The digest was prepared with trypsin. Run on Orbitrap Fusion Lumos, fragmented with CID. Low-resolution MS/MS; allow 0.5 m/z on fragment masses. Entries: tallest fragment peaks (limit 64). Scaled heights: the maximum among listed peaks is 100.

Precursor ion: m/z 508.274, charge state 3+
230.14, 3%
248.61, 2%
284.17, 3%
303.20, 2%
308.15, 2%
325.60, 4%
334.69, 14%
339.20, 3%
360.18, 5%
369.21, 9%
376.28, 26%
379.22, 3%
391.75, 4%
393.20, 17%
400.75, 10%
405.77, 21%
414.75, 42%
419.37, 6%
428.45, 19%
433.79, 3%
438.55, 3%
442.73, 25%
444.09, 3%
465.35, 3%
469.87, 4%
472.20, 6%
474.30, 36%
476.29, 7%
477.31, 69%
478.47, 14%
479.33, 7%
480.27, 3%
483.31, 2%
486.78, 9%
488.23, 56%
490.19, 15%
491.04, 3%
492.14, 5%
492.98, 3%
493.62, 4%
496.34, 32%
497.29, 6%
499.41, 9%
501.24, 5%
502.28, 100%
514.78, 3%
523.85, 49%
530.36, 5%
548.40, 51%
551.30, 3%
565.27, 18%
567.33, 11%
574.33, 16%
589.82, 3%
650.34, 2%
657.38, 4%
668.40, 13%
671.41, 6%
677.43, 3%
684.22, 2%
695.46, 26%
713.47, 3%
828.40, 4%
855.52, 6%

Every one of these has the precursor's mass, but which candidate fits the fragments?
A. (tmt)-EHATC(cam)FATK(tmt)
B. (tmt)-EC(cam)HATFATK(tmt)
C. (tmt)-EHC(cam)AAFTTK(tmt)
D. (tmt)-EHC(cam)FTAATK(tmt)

Answer: A

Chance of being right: 99%
Marked peaks: 334.69 (b4²⁺) | 376.28 (y1) | 405.77 (b5-H2O²⁺) | 414.75 (b5²⁺) | 428.45 (y5²⁺) | 477.31 (y2) | 478.47 (y2 isotope) | 488.23 (b6²⁺) | 496.34 (b2) | 497.29 (b2 isotope) | 502.28 (precursor-H2O³⁺) | 523.85 (b7²⁺) | 530.36 (y3-H2O) | 548.40 (y3) | 565.27 (b8-H2O²⁺) | 567.33 (b3) | 650.34 (b4-H2O) | 668.40 (b4) | 695.46 (y4) | 828.40 (b5) | 855.52 (y5)